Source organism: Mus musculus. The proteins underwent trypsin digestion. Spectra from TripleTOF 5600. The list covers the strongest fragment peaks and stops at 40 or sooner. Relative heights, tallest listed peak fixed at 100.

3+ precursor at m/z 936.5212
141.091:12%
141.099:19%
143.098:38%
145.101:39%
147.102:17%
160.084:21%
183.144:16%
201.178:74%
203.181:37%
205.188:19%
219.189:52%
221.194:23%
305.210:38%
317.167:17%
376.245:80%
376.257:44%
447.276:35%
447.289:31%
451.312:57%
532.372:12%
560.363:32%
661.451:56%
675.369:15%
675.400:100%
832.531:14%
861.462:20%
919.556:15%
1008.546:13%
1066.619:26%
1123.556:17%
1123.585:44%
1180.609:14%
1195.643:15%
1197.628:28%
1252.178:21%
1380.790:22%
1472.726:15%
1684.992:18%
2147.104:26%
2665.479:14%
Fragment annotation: 451.312 is y1 +K[iTRAQ8plex], 661.451 is y3 +PI, 832.531 is y5 +GN, 919.556 is y6 +S, 1066.619 is y7 +F, 1195.643 is y8 +E, 1684.992 is y10 +GK[iTRAQ8plex], 376.245 is b1 +[iTRAQ8plex]-A, 447.289 is b2 +A, 560.363 is b3 +I, 675.400 is b4 +D, 861.462 is b5 +W, 1008.546 is b6 +F, 1123.585 is b7 +D, 1180.609 is b8 +G, 2147.104 is b14, 532.372 is a3
Best candidate: [iTRAQ8plex]-AAIDWFDGK[iTRAQ8plex]EFSGNPIK[iTRAQ8plex] (99%)
Chemical formula: C109[13C]21H199N30[15N]3O35; Calculated mass: 2806.5422 Da; Precursor mass error: -0.2 ppm; Share of listed intensity explained: 47%; Bond coverage: 14 of 16; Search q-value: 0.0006; Stretches of unproven order: G13-N14, P15-I16